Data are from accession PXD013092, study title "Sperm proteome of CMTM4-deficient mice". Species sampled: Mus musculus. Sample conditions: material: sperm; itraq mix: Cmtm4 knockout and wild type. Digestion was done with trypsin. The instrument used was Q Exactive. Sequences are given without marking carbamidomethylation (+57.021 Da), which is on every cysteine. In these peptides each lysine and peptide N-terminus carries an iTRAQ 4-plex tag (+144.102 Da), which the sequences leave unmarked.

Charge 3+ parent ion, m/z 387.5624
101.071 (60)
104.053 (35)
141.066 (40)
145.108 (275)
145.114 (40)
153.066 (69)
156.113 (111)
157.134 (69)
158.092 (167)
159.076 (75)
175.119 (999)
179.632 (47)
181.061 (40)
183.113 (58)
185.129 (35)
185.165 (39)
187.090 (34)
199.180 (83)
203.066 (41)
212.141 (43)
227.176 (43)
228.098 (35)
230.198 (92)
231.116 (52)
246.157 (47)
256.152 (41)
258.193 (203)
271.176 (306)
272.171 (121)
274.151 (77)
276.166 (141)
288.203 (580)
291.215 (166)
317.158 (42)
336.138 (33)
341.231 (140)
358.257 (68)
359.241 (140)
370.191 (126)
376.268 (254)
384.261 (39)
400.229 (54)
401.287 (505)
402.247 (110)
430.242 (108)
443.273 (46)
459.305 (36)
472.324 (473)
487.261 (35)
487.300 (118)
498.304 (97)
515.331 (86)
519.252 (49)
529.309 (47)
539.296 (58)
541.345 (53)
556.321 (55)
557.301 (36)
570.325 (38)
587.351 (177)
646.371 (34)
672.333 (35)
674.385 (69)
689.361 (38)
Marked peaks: immonium Q (101.071), intact tag (145.108), int. AI-CO (157.134), y1-NH3+ (158.092), y1+ (175.119), int. AI (185.129), int. IL-CO (199.180), int. SN[+0.9840] (203.066), int. IL (227.176), a1+ (230.198), b1+ (258.193), y2-NH3+ (271.176), y2+ (288.203), b2-H2O+ (341.231), b2+ (359.241), y3-NH3+ (384.261), y3+ (401.287), a3+ (459.305), y4+ (472.324), b3+ (487.300), b4-H2O+ (556.321), b4-NH3+ (557.301), y5-NH3+ (570.325), y5+ (587.351), b5-NH3+ (672.333), y6+ (674.385), b5+ (689.361)
Leading candidate: ITQSN[+0.9840]AILR
Est. probability: 99%
Lower-ranked matches: n/a
PTMs: deamidation on N5; Formula: C47[13C]3H89N14[15N]O16; Theoretical neutral mass: 1159.6683 Da; Error: -2.5 ppm; Bond coverage: 8 of 8; Neutral mass: 1159.665 Da; Residues the ladder does not order: none